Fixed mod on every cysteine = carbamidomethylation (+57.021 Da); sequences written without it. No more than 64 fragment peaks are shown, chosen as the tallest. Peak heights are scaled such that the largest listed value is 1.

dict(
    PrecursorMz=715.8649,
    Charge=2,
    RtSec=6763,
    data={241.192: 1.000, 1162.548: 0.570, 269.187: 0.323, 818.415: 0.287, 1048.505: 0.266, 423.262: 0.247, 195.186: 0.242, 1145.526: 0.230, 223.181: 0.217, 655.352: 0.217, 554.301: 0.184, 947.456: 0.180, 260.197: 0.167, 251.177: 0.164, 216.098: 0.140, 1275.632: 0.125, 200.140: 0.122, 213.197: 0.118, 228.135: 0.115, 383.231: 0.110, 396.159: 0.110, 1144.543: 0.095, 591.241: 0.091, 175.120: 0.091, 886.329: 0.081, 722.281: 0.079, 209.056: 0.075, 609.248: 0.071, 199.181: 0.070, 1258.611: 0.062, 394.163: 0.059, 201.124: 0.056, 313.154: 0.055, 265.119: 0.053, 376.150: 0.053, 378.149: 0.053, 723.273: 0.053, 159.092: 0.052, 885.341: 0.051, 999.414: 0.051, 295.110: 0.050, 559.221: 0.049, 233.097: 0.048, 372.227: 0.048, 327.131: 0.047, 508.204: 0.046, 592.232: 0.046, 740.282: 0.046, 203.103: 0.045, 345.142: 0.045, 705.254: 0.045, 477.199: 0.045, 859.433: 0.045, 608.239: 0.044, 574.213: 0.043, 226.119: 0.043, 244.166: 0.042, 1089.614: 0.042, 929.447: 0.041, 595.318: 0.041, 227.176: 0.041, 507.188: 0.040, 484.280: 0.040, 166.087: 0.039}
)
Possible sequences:
1. [Acetyl]-ILNTEYTMYLK | 75%
Observed mass: 1429.715 Da
What each peak is: internal LN-CO = 200.14, internal NT = 216.10, internal LN = 228.14, internal TM = 233.10, a2 = 241.19, b2-H2O = 251.18, y2 = 260.20, internal YT = 265.12, b2 = 269.19, internal MY = 295.11, internal NTE-H2O = 327.13, internal NTE = 345.14, internal TEY-H2O = 376.15, internal YTM-H2O = 378.15, b3 = 383.23, internal TEY = 394.16, internal YTM = 396.16, y3 = 423.26, b4 = 484.28, internal NTEY = 508.20, y4 = 554.30, internal YTMY = 559.22, y5 = 655.35, y6 = 818.42, y7-H2O = 929.45, y7 = 947.46, y8 = 1048.51, y9-H2O = 1144.54, y9-NH3 = 1145.53, y9 = 1162.55, y10-NH3 = 1258.61, y10 = 1275.63

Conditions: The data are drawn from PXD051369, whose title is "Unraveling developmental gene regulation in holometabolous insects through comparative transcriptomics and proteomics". Species sampled: Bombyx mori. The sample: material: whole animal; time: pupa, day 3 post-pupation; stage: pupa. Proteolysis: trypsin. Instrument: Orbitrap Exploris 480 (fragmentation by HCD).